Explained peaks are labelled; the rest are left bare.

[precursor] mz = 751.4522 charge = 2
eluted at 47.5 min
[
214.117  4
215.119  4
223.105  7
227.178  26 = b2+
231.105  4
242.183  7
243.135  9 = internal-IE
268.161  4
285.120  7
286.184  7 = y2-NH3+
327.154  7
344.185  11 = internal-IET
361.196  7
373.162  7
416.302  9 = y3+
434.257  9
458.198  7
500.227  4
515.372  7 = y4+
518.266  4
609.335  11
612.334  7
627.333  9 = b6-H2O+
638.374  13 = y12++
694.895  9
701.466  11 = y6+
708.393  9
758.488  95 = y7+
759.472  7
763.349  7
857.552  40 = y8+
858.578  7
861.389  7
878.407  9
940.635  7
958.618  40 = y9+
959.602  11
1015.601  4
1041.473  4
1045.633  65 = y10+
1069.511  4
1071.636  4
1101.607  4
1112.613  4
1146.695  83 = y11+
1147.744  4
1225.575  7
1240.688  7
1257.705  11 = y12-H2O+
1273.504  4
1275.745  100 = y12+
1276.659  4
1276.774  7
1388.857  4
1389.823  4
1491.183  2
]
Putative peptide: LIETSTVGSVVLKR
Assignment confidence: 99%
Modifications: none | Monoisotopic mass: 1500.8875 Da | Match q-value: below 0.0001

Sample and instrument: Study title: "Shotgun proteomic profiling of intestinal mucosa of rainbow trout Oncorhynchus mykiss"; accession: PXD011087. The sample derives from Oncorhynchus mykiss. Experimental condition: material: posterior intestinal mucosa; treatment: Yersinia ruckeri biotype 1 (CSF007-82) bath exposure; time: 3 days post exposure; extract: FASP tryptic digest. Proteolytic enzyme: trypsin. The mass spectrometer used for acquisition was TripleTOF 5600.